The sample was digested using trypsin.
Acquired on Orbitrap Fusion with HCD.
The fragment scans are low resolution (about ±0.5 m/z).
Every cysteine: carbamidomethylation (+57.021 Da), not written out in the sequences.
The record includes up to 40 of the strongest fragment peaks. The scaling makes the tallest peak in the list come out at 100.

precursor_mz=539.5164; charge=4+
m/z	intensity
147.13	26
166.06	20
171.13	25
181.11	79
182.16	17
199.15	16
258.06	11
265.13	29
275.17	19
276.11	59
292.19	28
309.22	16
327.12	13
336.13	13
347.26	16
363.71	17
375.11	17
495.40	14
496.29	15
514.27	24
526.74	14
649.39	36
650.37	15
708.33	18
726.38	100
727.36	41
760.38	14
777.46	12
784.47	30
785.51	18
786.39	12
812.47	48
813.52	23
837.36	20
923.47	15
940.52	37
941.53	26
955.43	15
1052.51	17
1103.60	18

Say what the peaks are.
  147.13 y1 +K
  276.11 y2 +E
  514.27 y4 +HT
  726.38 y6 +PD
  363.71 y6++
  955.43 y8 +TQ
  1052.51 y9 +P
  526.74 y9++
  292.19 b2 +YQ
  1103.60 b10
  496.29 y4-H2O
  708.33 y6-H2O
  837.36 y7-NH3
  760.38 y14-H2O++
  275.17 b2-NH3
  812.47 b15-H2O++
  258.06 y2-H2O or y4++
  923.47 y17-H2O++ or b9-NH3
  940.52 b9 or b17++
  727.36 y6 isotope

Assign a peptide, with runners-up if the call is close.
YQGIRPAPGYPTQPDHTEK (very high)

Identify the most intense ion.
The peak at m/z 726.38 is y6: the last 6 residues (PDHTEK), charge 1+.

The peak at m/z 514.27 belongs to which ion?
m/z 514.27 = y4; the last 4 residues (HTEK), charge 1+.